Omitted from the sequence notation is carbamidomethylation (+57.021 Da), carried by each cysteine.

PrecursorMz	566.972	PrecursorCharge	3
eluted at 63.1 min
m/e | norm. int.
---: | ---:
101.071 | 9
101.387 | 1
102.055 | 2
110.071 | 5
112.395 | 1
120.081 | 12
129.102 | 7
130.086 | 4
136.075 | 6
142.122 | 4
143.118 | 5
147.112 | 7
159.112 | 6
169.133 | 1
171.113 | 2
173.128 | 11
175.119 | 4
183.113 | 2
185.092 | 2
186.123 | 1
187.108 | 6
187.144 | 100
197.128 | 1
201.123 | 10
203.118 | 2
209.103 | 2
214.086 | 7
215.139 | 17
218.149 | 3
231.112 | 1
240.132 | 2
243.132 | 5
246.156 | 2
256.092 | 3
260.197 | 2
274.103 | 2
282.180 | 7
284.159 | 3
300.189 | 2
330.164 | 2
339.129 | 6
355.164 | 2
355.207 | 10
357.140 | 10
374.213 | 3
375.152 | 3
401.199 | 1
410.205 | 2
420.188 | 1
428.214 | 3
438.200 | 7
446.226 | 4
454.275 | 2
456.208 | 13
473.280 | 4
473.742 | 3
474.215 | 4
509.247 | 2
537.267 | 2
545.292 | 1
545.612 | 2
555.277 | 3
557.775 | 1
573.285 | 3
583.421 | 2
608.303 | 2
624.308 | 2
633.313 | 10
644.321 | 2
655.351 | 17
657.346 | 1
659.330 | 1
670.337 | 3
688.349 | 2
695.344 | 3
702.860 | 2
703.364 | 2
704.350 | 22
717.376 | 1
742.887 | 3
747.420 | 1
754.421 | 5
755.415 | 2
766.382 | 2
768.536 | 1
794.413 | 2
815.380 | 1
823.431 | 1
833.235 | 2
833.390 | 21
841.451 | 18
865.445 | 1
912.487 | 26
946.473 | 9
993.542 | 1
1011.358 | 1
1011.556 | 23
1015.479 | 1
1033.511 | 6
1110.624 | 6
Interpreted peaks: 147.112 y1 +K | 218.149 y2 +A | 355.207 y3 +H | 454.275 y4 +V | 655.351 y6 +SN | 754.421 y7 +V | 841.451 y8 +S | 912.487 y9 +A | 1011.556 y10 +V | 1110.624 y11 +V | 742.887 y15++ | 215.139 b2 +TI | 330.164 b3 +N[+0.9840] | 688.349 b7 | 129.102 y1-H2O | 130.086 y1-NH3 | 201.123 y2-NH3 | 993.542 y10-H2O | 197.128 b2-H2O | 670.337 b7-H2O | 187.144 a2 | 143.118 internal VA-CO | 159.112 internal SV-CO | 171.113 internal VA | 187.108 internal SV | 209.103 internal HA | 256.092 internal N[+0.9840]GT-H2O | 274.103 internal N[+0.9840]GT | 282.180 internal TVV-H2O | 300.189 internal TVV | 375.152 internal N[+0.9840]GTT | 110.071 imm H
Top candidate: TIN[+0.9840]GTTVVASVSNVHAK
P(correct): 0.98
PTMs: deamidation on N3
Calculated mass: 1697.8948 Da
Matched intensity: 54%
Taxon: Marchantia polymorpha
Observed mass: 1697.894 Da

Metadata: Sampled organism(s): Marchantia polymorpha. Digest: trypsin. Tandem mass spectra were obtained on Q Exactive Plus by means of HCD fragmentation.